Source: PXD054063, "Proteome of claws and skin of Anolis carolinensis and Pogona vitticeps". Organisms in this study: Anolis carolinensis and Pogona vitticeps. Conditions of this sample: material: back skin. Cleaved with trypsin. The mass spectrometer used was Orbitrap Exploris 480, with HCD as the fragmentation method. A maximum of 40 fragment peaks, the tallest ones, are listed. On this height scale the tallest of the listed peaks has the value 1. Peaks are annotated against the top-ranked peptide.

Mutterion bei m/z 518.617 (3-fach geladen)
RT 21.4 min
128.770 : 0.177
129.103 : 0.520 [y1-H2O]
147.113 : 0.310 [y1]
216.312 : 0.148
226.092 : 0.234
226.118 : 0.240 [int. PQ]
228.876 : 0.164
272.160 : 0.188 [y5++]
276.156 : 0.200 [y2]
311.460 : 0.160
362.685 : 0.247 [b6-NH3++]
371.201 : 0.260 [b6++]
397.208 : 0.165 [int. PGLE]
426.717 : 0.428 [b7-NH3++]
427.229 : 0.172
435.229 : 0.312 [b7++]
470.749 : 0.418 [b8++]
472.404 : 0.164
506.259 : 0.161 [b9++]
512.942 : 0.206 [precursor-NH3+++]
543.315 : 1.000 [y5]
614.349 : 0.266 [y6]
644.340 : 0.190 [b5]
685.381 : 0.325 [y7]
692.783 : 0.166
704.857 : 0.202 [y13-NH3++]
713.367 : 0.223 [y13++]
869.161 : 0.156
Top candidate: KTREEPQAAPGLEK
ID confidence: near certain, 99%
PTMs: none | Molecular formula: C66H112N20O23 | Theoretical neutral mass: 1552.8209 Da | Matched intensity: 79% | Cleavages seen: 8 of 13 | Protein: Proline-rich protein 33 (PRR33, A0A6J0TBM4) | Residues: 414-427 | Observed mass: 1552.829 Da | Stretches of unproven order: T2-E5, P10-L12